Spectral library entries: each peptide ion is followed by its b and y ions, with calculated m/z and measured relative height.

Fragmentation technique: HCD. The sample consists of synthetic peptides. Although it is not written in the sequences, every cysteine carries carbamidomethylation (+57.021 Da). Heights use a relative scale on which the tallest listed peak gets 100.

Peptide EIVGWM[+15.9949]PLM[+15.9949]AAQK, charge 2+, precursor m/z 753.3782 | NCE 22
    147.1128 | 20 (y1)
    243.1339 | 53 (b2)
    275.1714 | 14 (y2)
    342.2024 | 18 (b3)
    346.2085 | 11 (y3)
    399.2238 | 17 (b4)
    417.2456 | 16 (y4)
    585.3031 | 12 (b5)
    632.3149 | 8 (y11 2+)
    732.3385 | 16 (b6)
    774.4178 | 100 (y7)
    921.4532 | 18 (y8)
    1164.5540 | 8 (y10)

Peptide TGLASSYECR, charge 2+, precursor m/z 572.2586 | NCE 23
    159.0764 | 11 (b2)
    175.1190 | 1 (y1)
    272.1605 | 57 (b3)
    335.1496 | 7 (y2)
    343.1976 | 33 (b4)
    430.2296 | 8 (b5)
    436.6820 | 2 (y7 2+)
    464.1922 | 10 (y3)
    493.2240 | 23 (y8 2+)
    517.2617 | 3 (b6)
    521.7347 | 5 (y9 2+)
    627.2555 | 17 (y4)
    714.2875 | 36 (y5)
    801.3196 | 100 (y6)
    872.3567 | 83 (y7)
    969.3982 | 1 (b9)
    985.4407 | 8 (y8)
    1042.4623 | 4 (y9)

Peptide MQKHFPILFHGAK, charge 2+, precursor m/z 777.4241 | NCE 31
    147.1128 | 5 (y1)
    218.1499 | 4 (y2)
    260.1064 | 32 (b2)
    275.1714 | 20 (y3)
    388.2013 | 8 (b3)
    412.2303 | 24 (y4)
    515.2977 | 2 (y9 2+)
    525.2602 | 7 (b4)
    559.2987 | 15 (y5)
    583.8271 | 11 (y10 2+)
    640.3420 | 4 (b10 2+)
    647.8746 | 12 (y11 2+)
    668.8528 | 9 (b11 2+)
    672.3286 | 27 (b5)
    704.3713 | 7 (b12 2+)
    711.9039 | 4 (y12 2+)
    769.3814 | 7 (b6)
    785.4669 | 2 (y7)
    882.5196 | 100 (y8)
    995.5495 | 4 (b8)
    1029.5880 | 48 (y9)
    1142.6179 | 6 (b9)
    1166.6470 | 38 (y10)
    1279.6769 | 5 (b10)
    1294.7419 | 9 (y11)